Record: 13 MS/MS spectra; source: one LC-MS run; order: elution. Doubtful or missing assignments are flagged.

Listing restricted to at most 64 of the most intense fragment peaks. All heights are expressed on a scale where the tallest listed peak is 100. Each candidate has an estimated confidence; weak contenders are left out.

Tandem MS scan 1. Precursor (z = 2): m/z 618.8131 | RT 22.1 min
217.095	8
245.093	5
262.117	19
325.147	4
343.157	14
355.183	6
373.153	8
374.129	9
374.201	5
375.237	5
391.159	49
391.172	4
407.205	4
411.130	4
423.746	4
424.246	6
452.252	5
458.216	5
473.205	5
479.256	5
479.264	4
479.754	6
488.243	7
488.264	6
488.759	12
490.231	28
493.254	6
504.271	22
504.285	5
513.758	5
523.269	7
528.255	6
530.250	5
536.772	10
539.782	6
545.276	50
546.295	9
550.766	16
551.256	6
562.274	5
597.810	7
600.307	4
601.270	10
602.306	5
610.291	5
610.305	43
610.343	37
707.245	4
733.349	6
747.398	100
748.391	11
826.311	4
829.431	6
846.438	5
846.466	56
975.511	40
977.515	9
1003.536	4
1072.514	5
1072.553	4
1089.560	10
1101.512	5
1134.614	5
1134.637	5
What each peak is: y3 +VTR (375.237), y4 +E (504.271), y6 +KD (747.398), y6^2+ (374.201), y7 +V (846.466), y7^2+ (423.746), y8 +E (975.511), y8^2+ (488.264), y9 +N (1089.560), y9^2+ (545.276), b2 +FN (262.117), b3 +E (391.159), b4 +V (490.231), b6 +KD (733.349), y7-NH3 (829.431), y8-H2O^2+ (479.256), y8-NH3^2+ (479.754), y9-NH3 (1072.514), y9-NH3^2+ (536.772), b2-NH3 (245.093), b3-H2O (373.153), b3-NH3 (374.129), b4-NH3 (473.205), b5-H2O (600.307), precursor-NH3^2+ (610.305), NEV internal (343.157)
Best hit: FNEVKDEVTR
Probability: 0.99

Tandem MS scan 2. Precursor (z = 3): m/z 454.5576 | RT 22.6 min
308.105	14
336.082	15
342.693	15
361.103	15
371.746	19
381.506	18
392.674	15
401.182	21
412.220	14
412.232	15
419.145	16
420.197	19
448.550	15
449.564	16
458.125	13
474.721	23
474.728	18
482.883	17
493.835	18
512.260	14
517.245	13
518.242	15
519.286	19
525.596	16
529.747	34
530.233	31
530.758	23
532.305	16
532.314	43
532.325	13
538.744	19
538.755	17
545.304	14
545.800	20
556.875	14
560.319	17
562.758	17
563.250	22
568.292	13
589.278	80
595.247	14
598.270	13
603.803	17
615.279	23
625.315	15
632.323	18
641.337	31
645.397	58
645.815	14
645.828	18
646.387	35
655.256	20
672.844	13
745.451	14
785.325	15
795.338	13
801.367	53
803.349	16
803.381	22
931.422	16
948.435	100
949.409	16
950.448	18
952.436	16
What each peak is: y3 +HQK (412.232), y5 +QT (641.337), y6 +C(+57.02) (801.367), y6^2+ (401.182), y7 +F (948.435), y7^2+ (474.721), y8^2+ +Q (538.755), y9^2+ +T (589.278), y10^2+ +L (645.815), b8 (950.448), y6-NH3^2+ (392.674), y7-NH3 (931.422), y8-H2O^2+ (529.747), y8-NH3^2+ (530.233), precursor-H2O^3+ (448.550)
Best hit: ALTQFC(+57.02)QTHQK
Probability: 0.99

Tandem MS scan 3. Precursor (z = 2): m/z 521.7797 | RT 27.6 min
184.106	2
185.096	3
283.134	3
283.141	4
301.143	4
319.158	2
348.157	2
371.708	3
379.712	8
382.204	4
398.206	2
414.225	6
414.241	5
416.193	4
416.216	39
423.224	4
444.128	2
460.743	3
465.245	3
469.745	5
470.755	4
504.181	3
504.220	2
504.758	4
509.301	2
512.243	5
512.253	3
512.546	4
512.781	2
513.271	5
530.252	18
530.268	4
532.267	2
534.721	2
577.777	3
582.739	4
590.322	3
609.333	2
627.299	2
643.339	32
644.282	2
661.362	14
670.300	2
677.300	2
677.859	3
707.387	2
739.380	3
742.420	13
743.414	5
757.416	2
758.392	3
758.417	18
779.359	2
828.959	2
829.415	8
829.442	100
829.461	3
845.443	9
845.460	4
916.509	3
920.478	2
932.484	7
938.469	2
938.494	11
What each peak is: y3 +GDK (319.158), y4 +P (416.216), y5 +N (530.252), y6 +L (643.339), y7 +V (742.420), y7^2+ (371.708), y8 +S (829.442), y4-H2O (398.206), y5-H2O (512.243), b3-H2O (283.141), b4-H2O (382.204), b6-H2O (609.333), precursor-H2O^2+ (512.781), precursor-NH3^2+ (513.271)
Best hit: NVSVLNPGDK
Probability: 0.99

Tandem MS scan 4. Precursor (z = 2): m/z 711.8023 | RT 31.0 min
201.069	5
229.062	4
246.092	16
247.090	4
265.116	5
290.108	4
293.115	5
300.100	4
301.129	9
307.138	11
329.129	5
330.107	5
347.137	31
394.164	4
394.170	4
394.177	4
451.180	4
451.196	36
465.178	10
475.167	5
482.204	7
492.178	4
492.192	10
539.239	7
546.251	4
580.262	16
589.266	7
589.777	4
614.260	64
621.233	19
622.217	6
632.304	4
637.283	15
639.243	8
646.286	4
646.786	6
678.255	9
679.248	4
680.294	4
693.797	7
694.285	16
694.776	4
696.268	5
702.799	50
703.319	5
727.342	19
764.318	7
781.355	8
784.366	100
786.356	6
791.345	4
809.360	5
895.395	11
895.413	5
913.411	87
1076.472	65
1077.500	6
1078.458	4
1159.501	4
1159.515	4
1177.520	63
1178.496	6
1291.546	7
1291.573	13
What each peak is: y2 +C(+57.02)K (307.138), y3 +S (394.177), y4 +G (451.196), y5 +Y (614.260), y6 +I (727.342), y7 +G (784.366), y8 +E (913.411), y9 +Y (1076.472), y10 +T (1177.520), y10^2+ (589.266), y11 +N (1291.573), y11^2+ (646.286), b2 +MN (246.092), b3 +T (347.137), b5 +YE (639.243), b6 +G (696.268), b7 +I (809.360), y8-H2O (895.395), y10-H2O (1159.515), y10-H2O^2+ (580.262), y11-H2O^2+ (637.283), b2-NH3 (229.062), b3-H2O (329.129), b3-NH3 (330.107), b4-H2O (492.192), b5-H2O (621.233), b5-NH3 (622.217), b6-H2O (678.255), b6-NH3 (679.248), b7-H2O (791.345), a7 (781.355), precursor-H2O^2+ (702.799), TY internal (265.116), YE internal (293.115), TYE internal (394.164), TYEG internal (451.180), y11^2+ isotope (646.786)
Best hit: MNTYEGIYGSC(+57.02)K
Probability: 0.99

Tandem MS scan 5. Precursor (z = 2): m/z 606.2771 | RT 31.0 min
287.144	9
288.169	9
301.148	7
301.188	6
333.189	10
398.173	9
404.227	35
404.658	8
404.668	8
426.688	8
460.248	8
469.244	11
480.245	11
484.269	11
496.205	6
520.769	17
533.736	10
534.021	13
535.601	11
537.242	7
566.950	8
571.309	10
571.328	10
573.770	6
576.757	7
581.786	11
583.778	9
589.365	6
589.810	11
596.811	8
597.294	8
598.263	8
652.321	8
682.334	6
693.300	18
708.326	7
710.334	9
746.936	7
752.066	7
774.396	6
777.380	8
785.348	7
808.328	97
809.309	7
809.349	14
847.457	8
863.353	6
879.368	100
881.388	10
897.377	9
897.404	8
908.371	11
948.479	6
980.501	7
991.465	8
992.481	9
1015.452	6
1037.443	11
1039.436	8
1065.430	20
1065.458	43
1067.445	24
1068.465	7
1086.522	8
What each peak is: y2 +WK (333.189), y3 +A (404.227), y7 (908.371), b5 (693.300), b6 +D (808.328), b6^2+ (404.668), b7 +A (879.368), b8 +W (1065.458), a8 (1037.443)
Best hit: FREMEDAWK
Probability: 0.99

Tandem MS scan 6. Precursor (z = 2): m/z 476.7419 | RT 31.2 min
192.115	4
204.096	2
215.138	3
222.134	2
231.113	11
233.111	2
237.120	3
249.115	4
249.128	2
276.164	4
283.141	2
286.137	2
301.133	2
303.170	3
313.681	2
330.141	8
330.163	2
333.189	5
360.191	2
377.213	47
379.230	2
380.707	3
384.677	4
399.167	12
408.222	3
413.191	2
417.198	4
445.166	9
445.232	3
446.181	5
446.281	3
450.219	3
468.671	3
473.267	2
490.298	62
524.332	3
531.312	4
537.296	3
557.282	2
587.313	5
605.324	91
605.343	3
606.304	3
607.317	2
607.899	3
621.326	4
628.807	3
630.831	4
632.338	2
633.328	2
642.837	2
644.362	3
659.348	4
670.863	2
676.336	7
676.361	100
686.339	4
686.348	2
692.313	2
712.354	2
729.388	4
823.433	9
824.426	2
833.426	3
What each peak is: y2 +TR (276.164), y3 +T (377.213), y4 +L (490.298), y5 +D (605.324), y6 +A (676.361), y7 +F (823.433), y3-NH3 (360.191), y4-NH3 (473.267), y5-H2O (587.313), b3-H2O (330.141), b4-H2O (445.166), LT internal (215.138), DLT internal (330.163)
Best hit: EFADLTTR
Probability: 0.99

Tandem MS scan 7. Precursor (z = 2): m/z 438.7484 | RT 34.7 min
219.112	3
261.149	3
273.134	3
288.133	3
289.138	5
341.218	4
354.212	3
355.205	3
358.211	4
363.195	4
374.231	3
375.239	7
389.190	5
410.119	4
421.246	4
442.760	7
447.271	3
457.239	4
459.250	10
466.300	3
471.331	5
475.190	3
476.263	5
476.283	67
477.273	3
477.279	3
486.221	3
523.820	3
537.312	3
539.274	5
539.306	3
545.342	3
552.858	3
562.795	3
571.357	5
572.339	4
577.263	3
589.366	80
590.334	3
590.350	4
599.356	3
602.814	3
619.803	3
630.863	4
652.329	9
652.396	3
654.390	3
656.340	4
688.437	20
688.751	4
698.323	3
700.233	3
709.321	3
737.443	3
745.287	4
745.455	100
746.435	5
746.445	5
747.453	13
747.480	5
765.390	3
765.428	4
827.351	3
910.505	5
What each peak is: y3 +ISR (375.239), y4 +T (476.283), y5 +I (589.366), y6 +V (688.437), y7 +G (745.455), b3 +MGV (288.133), y3-NH3 (358.211), y4-NH3 (459.250), y5-H2O (571.357), y5-NH3 (572.339)
Best hit: MGVITISR
Probability: 0.99

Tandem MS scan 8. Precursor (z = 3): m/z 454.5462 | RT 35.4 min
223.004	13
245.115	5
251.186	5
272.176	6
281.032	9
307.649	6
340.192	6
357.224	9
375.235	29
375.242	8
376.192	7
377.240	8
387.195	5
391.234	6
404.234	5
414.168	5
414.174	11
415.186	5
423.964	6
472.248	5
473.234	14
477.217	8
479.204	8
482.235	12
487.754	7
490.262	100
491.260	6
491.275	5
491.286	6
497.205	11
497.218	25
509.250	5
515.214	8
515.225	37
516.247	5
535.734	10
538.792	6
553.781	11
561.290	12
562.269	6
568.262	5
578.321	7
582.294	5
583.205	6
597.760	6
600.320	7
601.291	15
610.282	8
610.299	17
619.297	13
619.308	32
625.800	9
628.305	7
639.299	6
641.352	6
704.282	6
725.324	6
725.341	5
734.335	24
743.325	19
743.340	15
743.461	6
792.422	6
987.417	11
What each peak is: y3 +LSR (375.235), y4 +D (490.262), y5 +E (619.308), y6 +D (734.335), b3 +EHF (414.174), b4 +T (515.225), b5 +L (628.305), b6 +D (743.340), b8 +ED (987.417), y3-H2O (357.224), y4-H2O (472.248), y4-NH3 (473.234), y5-H2O (601.291), b4-H2O (497.218), b5-H2O (610.299), b6-H2O (725.324)
Best hit: EHFTLDEDLSR
Probability: 0.99

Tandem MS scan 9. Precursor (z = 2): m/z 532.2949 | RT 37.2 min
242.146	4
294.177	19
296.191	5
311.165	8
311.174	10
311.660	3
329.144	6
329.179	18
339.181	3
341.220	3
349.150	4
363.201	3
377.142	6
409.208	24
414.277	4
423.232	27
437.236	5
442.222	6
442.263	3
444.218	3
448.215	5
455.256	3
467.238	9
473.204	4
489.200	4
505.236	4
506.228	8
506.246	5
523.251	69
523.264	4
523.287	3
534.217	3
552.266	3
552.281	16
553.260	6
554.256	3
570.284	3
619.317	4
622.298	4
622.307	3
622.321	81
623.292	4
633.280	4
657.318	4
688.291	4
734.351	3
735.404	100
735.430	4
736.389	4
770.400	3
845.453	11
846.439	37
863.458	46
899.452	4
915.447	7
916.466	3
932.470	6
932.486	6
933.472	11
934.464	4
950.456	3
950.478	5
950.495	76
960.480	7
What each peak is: y2 +FK (294.177), y3 +D (409.208), y4 +N (523.251), y5 +V (622.321), y5^2+ (311.660), y6 +L (735.404), y7 +Q (863.458), y8 +S (950.495), b3 +LSQ (329.179), b4 +L (442.263), b7 +VND (770.400), y4-H2O (505.236), y4-NH3 (506.228), y7-H2O (845.453), y7-NH3 (846.439), y7-H2O^2+ (423.232), y8-H2O (932.486), y8-NH3 (933.472), y8-NH3^2+ (467.238), b3-H2O (311.174), b8-H2O (899.452), precursor-H2O^2+ (523.287), VND internal (329.144), NDF internal (377.142), QLVN internal (455.256)
Best hit: LSQLVNDFK
Probability: 0.99

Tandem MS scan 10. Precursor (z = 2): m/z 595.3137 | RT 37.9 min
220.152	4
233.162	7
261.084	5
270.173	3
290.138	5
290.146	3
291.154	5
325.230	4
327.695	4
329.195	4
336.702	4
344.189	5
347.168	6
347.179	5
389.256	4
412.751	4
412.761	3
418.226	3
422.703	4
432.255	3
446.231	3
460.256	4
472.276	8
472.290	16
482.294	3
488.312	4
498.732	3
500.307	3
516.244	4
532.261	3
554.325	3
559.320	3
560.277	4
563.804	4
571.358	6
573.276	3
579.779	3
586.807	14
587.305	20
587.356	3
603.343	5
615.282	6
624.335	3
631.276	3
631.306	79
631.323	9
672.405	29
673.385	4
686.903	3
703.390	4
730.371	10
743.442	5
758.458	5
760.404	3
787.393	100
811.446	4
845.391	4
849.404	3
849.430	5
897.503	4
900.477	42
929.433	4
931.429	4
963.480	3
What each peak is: y5 (631.306), y6 +V (730.371), y7 +G (787.393), y8 +I (900.477), b3 +AAF (290.146), b5 +IG (460.256), b6 +V (559.320), y4-H2O (516.244), precursor-NH3^2+ (586.807), precursor-NH3^2+ isotope (587.305)
Best hit: AAFIGVPEETR
Probability: 0.90

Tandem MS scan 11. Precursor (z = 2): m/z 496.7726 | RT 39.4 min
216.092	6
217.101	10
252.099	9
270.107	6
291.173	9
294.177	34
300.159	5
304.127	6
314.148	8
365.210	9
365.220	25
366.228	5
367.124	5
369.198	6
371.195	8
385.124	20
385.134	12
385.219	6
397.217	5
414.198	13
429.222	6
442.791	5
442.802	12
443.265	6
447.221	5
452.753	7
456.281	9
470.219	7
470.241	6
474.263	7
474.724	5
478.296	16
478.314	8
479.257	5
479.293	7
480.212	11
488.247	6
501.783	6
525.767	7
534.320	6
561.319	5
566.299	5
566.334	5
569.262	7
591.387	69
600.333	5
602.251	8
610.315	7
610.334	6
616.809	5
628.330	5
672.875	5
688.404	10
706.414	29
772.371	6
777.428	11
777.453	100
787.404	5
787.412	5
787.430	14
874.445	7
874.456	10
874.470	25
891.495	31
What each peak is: y2 +FK (294.177), y3 +A (365.220), y5 +LI (591.387), y6 +D (706.414), y7 +A (777.453), y8 +N (891.495), b6 (628.330), y6-H2O (688.404), y8-NH3 (874.470), b3-NH3 (270.107), b4-NH3 (385.134), b6-H2O (610.315), a6 (600.333), NADL internal (414.198)
Best hit: TNADLIAFK
Probability: 0.99

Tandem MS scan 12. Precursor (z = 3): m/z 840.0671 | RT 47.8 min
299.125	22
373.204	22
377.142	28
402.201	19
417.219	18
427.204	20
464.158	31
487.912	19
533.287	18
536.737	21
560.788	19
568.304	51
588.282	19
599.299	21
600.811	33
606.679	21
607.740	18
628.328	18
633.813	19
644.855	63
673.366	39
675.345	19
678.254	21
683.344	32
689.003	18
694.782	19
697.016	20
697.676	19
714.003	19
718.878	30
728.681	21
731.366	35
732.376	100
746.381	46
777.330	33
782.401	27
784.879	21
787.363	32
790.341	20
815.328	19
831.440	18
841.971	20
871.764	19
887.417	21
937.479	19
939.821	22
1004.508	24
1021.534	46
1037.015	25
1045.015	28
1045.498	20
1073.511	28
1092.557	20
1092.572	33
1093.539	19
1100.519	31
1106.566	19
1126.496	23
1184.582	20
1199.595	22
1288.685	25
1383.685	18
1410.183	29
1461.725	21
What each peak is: y9 (1021.534), y10 +A (1092.572), y12 +PV (1288.685), y12^2+ (644.855), y13^2+ +G (673.366), y20^2+ (1073.511), y9-NH3 (1004.508)
Best hit: IVC(+57.02)PDC(+57.02)EGELGPVATQNLMVTSK
Probability: 0.60

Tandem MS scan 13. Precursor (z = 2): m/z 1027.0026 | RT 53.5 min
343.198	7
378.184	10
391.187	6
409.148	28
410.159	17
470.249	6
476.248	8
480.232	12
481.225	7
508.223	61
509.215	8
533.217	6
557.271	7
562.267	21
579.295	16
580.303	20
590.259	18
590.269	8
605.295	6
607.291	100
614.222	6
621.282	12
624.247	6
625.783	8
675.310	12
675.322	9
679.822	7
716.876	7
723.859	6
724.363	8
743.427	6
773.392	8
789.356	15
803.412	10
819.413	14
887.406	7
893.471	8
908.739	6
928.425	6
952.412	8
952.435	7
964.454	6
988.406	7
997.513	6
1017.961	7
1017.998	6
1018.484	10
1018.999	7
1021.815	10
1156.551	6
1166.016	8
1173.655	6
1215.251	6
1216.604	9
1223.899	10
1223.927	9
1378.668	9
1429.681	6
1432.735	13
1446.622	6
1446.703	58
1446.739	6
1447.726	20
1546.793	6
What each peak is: y6 (675.310), y7 +N (789.356), y8 +Y (952.412), y12^2+ (675.322), y13 +P (1446.703), y13^2+ (723.859), y14^2+ +V (773.392), b3 +YMN (409.148), b4 +V (508.223), b5 +V (607.291), b12 (1378.668), y13-NH3 (1429.681), b5-NH3 (590.259), a5 (579.295), precursor-H2O^2+ (1017.998), precursor-NH3^2+ (1018.484), y13^2+ isotope (724.363)
Best hit: YMNVVPLNGLYNPQMGDK
Probability: 0.90

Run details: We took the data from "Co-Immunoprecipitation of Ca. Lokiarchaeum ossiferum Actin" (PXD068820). This sample is of Candidatus Lokiarchaeum ossiferum origin. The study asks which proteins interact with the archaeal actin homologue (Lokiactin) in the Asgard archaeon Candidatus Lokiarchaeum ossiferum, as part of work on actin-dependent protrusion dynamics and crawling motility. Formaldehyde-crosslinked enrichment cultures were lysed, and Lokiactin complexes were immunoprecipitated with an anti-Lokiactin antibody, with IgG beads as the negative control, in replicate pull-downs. The sample: material: formaldehyde-crosslinked cell lysate; treatment: anti-Lokiactin antibody pull-down; extract: immunoprecipitation, on-bead digest. Cleaved with trypsin. MS instrument: timsTOF HT.